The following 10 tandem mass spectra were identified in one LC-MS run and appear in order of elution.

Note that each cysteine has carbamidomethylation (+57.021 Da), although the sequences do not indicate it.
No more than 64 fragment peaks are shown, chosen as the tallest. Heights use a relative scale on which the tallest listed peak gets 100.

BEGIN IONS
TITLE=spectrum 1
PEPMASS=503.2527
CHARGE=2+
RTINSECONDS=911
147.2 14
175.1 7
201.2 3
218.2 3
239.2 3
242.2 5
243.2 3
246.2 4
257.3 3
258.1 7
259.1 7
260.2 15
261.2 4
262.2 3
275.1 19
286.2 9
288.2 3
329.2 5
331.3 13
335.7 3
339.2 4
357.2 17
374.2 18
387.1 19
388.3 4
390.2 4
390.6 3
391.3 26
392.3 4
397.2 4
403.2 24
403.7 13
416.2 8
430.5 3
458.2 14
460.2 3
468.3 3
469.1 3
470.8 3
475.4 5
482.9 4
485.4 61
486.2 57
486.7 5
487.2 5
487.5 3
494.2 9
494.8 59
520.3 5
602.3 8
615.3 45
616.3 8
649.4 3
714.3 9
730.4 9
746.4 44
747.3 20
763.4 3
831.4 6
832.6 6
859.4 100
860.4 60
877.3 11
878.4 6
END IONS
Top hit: AEREEMLK
Posterior probability: 0.99
PTMs: none
Matched intensity: 52%
Backbone bonds with an ion: 6 of 7
Protein: Uncharacterized protein (AB1Y20_022173, A0AB34JIK0)
Stretches of unproven order: A1-E2
Explained peaks: 147.2 [y1], 201.2 [b2], 242.2 [y2-18], 260.2 [y2], 329.2 [a3], 339.2 [b3-18], 357.2 [b3], 374.2 [y3-17], 391.3 [y3], 392.3 [y3 iso1], 403.2 [y6(2+)], 458.2 [a4], 468.3 [b4-18], 494.2 [precursor-18(2+)], 520.3 [y4], 615.3 [b5], 616.3 [b5 iso1], 649.4 [y5], 746.4 [b6], 747.3 [b6 iso1], 859.4 [b7], 860.4 [b7 iso1]

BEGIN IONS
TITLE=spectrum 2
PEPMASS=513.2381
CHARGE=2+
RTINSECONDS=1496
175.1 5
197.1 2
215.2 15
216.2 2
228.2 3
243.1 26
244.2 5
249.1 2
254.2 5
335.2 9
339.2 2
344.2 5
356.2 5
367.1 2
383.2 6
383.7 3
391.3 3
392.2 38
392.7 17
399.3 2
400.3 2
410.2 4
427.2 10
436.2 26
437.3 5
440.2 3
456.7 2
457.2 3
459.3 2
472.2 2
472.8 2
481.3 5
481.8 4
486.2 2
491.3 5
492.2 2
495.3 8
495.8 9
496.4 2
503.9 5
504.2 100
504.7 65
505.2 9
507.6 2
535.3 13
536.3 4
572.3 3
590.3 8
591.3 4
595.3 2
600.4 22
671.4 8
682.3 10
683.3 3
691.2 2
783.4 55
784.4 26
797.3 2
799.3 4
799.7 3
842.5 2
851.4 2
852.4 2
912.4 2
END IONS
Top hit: LETM[Oxidation]VTCR
Posterior probability: 0.99
PTMs: oxidation on M4
Matched intensity: 60%
Backbone bonds with an ion: 7 of 7
Protein: GS catalytic domain-containing protein (AB1Y20_014018, A0AB34II45)
Stretches of unproven order: none
Explained peaks: 175.1 [y1], 215.2 [a2], 243.1 [b2], 335.2 [y2], 344.2 [b3], 392.2 [y6(2+)], 436.2 [y3], 437.3 [y3 iso1], 491.3 [b4], 492.2 [b4 iso1], 504.2 [precursor-18(2+)], 535.3 [y4], 536.3 [y4 iso1], 572.3 [b5-18], 590.3 [b5], 591.3 [b5 iso1], 682.3 [y5], 683.3 [y5 iso1], 783.4 [y6], 784.4 [y6 iso1], 851.4 [b7], 912.4 [y7]

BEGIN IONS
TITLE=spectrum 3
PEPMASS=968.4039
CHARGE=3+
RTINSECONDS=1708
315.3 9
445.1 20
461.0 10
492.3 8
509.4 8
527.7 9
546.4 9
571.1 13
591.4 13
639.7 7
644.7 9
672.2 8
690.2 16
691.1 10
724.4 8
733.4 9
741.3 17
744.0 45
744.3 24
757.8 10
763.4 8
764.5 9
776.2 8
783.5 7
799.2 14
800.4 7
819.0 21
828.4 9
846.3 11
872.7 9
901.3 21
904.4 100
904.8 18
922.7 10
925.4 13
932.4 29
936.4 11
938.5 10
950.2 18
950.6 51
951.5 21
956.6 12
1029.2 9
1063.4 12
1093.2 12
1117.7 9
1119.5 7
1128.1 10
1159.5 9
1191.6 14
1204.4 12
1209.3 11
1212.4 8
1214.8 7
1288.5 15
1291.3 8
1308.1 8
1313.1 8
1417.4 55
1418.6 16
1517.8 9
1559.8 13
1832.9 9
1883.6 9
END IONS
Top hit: RGEQEADDEEEEPANDDKGVGNGESAR
Posterior probability: 0.90
PTMs: none
Matched intensity: 40%
Backbone bonds with an ion: 7 of 26
Protein: Pinin/SDK/MemA protein domain-containing protein (AB1Y20_021376, A0AB34JIH7)
Stretches of unproven order: R1-D8, P13-N15, D16-K18, G19-V20, G21-R27
Explained peaks: 445.1 [y4-17], 644.7 [b11(2+)], 672.2 [y7-18], 690.2 [y7], 744.0 [y15(2+)], 757.8 [b13(2+) or b21(3+)], 828.4 [y9-18], 846.3 [y9], 872.7 [y17(2+)], 901.3 [b8], 904.4 [b26-18(3+)], 956.6 [b17-18(2+) or y10-18], 1029.2 [b18(2+)], 1159.5 [b10], 1204.4 [y12], 1212.4 [b23-18(2+)], 1288.5 [b11], 1417.4 [b12]

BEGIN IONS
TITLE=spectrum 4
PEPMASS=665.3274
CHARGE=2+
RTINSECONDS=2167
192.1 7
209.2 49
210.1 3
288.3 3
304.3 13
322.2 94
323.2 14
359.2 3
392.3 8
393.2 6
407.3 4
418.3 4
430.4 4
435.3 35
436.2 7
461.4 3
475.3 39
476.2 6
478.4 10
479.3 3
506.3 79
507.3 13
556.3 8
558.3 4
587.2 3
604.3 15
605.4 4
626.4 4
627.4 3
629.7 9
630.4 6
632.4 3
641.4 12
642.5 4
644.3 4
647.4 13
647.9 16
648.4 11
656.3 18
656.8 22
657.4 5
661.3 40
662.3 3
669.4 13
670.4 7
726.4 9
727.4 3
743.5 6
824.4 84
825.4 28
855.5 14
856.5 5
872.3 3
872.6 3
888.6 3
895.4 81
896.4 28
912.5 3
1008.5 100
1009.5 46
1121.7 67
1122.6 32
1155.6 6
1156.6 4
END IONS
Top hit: AHILAYGEGNER
Posterior probability: 0.99
PTMs: none
Matched intensity: 86%
Backbone bonds with an ion: 10 of 11
Protein: Glutamine synthetase (AB1Y20_018970, A0AB34JR10)
Stretches of unproven order: N10-E11
Explained peaks: 192.1 [b2-17], 209.2 [b2], 304.3 [b3-18 or y2], 322.2 [b3], 407.3 [a4], 418.3 [y3], 435.3 [b4], 436.2 [b4 iso1], 475.3 [y4], 476.2 [y4 iso1], 478.4 [a5], 506.3 [b5], 507.3 [b5 iso1], 587.2 [y5-17], 604.3 [y5], 605.4 [y5 iso1], 629.7 [y11(2+)], 641.4 [a6], 644.3 [y6-17], 656.3 [precursor-18(2+)], 661.3 [y6], 662.3 [y6 iso1], 669.4 [b6], 670.4 [b6 iso1], 726.4 [b7], 727.4 [b7 iso1], 824.4 [y7], 825.4 [y7 iso1], 855.5 [b8], 856.5 [b8 iso1], 895.4 [y8], 896.4 [y8 iso1], 912.5 [b9], 1008.5 [y9], 1009.5 [y9 iso1], 1121.7 [y10], 1122.6 [y10 iso1], 1155.6 [b11], 1156.6 [b11 iso1]

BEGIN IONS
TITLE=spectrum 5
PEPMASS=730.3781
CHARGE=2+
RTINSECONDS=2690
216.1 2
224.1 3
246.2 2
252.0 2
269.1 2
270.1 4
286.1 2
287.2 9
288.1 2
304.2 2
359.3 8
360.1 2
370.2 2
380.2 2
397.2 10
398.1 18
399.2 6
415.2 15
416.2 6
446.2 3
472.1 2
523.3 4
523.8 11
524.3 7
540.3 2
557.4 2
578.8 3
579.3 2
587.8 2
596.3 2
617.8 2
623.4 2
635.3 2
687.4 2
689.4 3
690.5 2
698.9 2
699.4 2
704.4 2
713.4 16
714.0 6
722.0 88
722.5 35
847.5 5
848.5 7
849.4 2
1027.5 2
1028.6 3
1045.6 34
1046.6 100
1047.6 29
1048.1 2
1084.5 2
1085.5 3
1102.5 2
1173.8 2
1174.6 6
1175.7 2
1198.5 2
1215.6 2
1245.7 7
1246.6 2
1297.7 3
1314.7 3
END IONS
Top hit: QSAQPTGTCAVLVK
Posterior probability: 0.99
PTMs: only the fixed ones
Matched intensity: 27%
Backbone bonds with an ion: 7 of 13
Protein: Adenosine kinase (AB1Y20_022807, A0AB34JEE0)
Stretches of unproven order: Q1-S2, P5-T6, G7-T8, C9-V11, V13-K14
Explained peaks: 216.1 [b2], 246.2 [y2], 269.1 [b3-18], 270.1 [b3-17], 287.2 [b3], 359.3 [y3], 360.1 [y3 iso1], 397.2 [b4-18], 398.1 [b4-17], 399.2 [b4-17 iso1], 415.2 [b4], 523.8 [y10(2+)], 596.3 [b6-17], 689.4 [y6], 847.5 [y8], 1028.6 [y10-17], 1045.6 [y10], 1084.5 [b11-17], 1314.7 [y13-17]

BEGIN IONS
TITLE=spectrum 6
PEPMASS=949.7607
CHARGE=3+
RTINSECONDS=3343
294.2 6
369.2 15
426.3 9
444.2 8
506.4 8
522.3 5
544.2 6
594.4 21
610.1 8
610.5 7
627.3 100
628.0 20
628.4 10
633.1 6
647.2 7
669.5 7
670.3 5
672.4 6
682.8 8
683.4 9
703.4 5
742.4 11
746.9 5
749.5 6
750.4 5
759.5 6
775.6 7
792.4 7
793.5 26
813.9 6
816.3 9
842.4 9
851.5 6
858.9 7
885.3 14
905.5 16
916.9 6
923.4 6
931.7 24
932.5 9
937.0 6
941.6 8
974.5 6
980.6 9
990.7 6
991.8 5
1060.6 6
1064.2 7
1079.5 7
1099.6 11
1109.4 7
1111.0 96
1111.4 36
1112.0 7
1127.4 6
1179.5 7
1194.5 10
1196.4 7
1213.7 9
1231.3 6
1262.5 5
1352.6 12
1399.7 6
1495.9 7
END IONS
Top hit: NGRPSDPPEEDVAMNEEEGAEPKPPR
Posterior probability: 0.90
PTMs: none
Matched intensity: 44%
Backbone bonds with an ion: 10 of 25
Protein: PPM-type phosphatase domain-containing protein (AB1Y20_010151, A0AB34K2U0)
Stretches of unproven order: N1-D6, P7-E10, V12-A13, N15-E16, G19-E21, P22-K23, P24-R26
Explained peaks: 369.2 [y3], 426.3 [y8(2+)], 594.4 [y5], 627.3 [b6], 682.8 [b13(2+)], 742.4 [y13(2+)], 851.5 [y8], 885.3 [y16(2+)], 980.6 [y9], 1079.5 [b10], 1109.4 [y10], 1111.0 [y20(2+)], 1127.4 [b21(2+)], 1194.5 [b11], 1352.6 [y12]

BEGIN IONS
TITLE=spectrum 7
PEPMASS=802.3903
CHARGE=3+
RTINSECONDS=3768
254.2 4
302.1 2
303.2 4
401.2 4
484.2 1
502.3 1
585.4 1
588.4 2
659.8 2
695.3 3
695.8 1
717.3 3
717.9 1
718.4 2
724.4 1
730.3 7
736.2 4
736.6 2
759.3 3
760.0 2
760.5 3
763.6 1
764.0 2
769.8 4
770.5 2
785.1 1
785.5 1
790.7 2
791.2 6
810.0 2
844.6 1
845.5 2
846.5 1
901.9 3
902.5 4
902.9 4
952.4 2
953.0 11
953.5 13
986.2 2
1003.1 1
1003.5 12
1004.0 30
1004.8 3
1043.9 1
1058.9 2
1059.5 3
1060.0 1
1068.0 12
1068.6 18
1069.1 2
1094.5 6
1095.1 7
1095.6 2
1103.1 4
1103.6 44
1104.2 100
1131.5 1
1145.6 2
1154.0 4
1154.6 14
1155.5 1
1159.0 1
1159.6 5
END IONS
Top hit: VTAETTDAVEATNKEQEAVDGVK
Posterior probability: 0.90
PTMs: none
Matched intensity: 10%
Backbone bonds with an ion: 9 of 22
Protein: Zn(2)-C6 fungal-type domain-containing protein (AB1Y20_000950, A0AB34K6W8)
Stretches of unproven order: V1-T2, A3-E4, D7-V9, E10-E15, A18-D20, G21-K23
Explained peaks: 254.2 [b3-18], 303.2 [y3], 588.4 [y6], 717.3 [y7], 759.3 [y14(2+)], 845.5 [y8], 846.5 [y8 iso1], 901.9 [y17(2+)], 952.4 [y18(2+)], 1003.5 [y19(2+)], 1103.1 [y21(2+)]

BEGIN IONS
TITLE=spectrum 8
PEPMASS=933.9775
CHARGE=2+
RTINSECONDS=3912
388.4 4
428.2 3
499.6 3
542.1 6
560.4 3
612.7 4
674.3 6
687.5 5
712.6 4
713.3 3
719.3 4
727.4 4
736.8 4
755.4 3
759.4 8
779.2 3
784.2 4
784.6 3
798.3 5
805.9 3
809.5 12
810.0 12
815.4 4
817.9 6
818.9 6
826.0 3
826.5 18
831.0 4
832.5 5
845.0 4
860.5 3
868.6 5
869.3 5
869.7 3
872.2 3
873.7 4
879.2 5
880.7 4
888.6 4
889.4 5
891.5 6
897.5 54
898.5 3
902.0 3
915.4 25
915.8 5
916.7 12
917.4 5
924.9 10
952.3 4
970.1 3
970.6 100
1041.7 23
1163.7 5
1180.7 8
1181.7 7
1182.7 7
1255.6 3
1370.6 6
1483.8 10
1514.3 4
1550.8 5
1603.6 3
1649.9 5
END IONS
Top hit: VAAAALDDVAPAGGGGDAAVAK
Posterior probability: 0.90
PTMs: none
Matched intensity: 48%
Backbone bonds with an ion: 7 of 21
Protein: N-alpha-acetyltransferase 35, NatC auxiliary subunit (AB1Y20_005798, A0AB34IZW0)
Stretches of unproven order: V1-A5, D7-V9, P11-A18, A21-K22
Explained peaks: 388.4 [y4], 809.5 [b9-17], 826.5 [b9], 897.5 [b10], 898.5 [b10 iso1], 924.9 [precursor-18(2+)], 970.6 [y12], 1041.7 [y13], 1370.6 [y16], 1483.8 [y17], 1550.8 [b19], 1649.9 [b20]

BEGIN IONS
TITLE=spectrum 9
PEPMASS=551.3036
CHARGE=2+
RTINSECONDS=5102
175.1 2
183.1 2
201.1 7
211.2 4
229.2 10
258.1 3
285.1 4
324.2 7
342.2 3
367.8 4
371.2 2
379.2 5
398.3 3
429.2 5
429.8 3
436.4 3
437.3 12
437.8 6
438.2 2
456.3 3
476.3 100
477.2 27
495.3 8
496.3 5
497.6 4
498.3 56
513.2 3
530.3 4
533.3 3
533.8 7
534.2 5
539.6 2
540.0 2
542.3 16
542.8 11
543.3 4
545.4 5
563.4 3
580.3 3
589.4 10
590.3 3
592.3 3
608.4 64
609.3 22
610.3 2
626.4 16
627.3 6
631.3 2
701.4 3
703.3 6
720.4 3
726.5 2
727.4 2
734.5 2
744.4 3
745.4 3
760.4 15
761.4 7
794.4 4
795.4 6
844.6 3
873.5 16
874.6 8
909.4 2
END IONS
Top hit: EVLGNIPGFR
Posterior probability: 0.99
PTMs: none
Matched intensity: 63%
Backbone bonds with an ion: 7 of 9
Protein: ShKT domain-containing protein (AB1Y20_004588, A0AB34IXB7)
Stretches of unproven order: E1-V2, G8-F9
Explained peaks: 175.1 [y1], 201.1 [a2], 211.2 [b2-18], 229.2 [b2], 324.2 [b3-18], 342.2 [b3], 371.2 [a4], 379.2 [y3], 437.3 [y8(2+)], 476.3 [y4], 477.2 [y4 iso1], 495.3 [b5-18], 513.2 [b5], 542.3 [precursor-18(2+)], 589.4 [y5], 590.3 [y5 iso1], 608.4 [b6-18], 626.4 [b6], 627.3 [b6 iso1], 703.3 [y6], 760.4 [y7], 761.4 [y7 iso1], 873.5 [y8], 874.6 [y8 iso1], 909.4 [b9-18]

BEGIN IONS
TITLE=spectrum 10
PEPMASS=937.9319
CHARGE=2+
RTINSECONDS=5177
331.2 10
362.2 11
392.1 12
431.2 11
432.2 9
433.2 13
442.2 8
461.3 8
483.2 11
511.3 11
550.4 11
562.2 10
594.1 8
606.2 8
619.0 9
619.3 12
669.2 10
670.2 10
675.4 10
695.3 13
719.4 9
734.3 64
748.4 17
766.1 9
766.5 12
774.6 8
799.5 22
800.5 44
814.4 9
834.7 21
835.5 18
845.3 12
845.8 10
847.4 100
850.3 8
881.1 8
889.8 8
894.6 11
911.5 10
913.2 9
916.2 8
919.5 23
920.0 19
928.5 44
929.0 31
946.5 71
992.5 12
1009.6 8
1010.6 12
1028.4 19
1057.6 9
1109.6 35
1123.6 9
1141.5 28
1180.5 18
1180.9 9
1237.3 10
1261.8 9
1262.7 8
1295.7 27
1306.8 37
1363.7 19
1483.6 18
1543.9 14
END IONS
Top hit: YVESTDAYVIDTDDLR
Posterior probability: 0.99
PTMs: none
Matched intensity: 44%
Backbone bonds with an ion: 8 of 15
Protein: Uncharacterized protein (AB1Y20_004063, A0AB34J733)
Stretches of unproven order: Y1-E3, S4-T5, T12-R16
Explained peaks: 392.1 [b3], 562.2 [b5-18], 619.3 [y5], 695.3 [b6], 734.3 [y6], 748.4 [b7-18], 847.4 [y7], 929.0 [precursor-18(2+)], 946.5 [y8], 1028.4 [b9], 1109.6 [y9], 1123.6 [b10-18], 1141.5 [b10], 1180.5 [y10], 1295.7 [y11], 1483.6 [y13]

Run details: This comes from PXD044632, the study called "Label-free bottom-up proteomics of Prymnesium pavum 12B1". Organism of origin: Prymnesium parvum. Experimental condition: strain: 12B1; material: lyophilized cell pellet; extract: tryptic peptides (urea/SDS lysate). Proteolysis was carried out with trypsin. Which instrument and fragmentation? Orbitrap Fusion and CID. Fragment masses are of low resolution, good to about 0.5 m/z.